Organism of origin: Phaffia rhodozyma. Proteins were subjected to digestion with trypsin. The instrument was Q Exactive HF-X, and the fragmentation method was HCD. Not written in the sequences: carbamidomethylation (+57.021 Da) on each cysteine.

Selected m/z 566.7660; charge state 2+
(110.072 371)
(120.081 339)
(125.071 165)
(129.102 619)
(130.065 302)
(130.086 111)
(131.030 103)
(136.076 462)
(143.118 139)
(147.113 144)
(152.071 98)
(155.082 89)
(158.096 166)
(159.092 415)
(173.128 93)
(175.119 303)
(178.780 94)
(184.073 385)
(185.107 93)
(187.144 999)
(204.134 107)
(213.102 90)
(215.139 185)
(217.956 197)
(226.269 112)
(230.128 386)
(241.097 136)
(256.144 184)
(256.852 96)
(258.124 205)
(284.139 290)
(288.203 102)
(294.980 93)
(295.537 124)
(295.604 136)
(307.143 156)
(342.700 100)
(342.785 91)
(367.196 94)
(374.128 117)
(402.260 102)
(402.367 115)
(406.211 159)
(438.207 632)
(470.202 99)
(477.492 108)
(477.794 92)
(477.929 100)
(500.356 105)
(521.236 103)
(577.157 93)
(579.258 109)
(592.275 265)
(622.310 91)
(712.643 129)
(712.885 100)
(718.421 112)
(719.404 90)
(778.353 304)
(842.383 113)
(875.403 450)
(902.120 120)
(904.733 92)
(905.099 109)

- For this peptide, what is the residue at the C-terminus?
  K (lysine).

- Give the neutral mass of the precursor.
  With 1.00728 as the proton mass, (m/z − 1.00728) × 2 = 1131.517 Da.

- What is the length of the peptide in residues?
  Its length is 9 residues.

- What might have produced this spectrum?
  WAPWADVCK (secure)

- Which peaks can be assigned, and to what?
  129.102 y1-H2O | 130.086 y1-NH3 | 147.113 y1 | 159.092 imm(W) | 230.128 a2 | 258.124 b2 | 307.143 y2 | 406.211 y3 | 438.207 y7 2+ | 470.202 int. PWAD | 521.236 y4 | 592.275 y5 | 778.353 y6 | 875.403 y7

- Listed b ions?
  b2.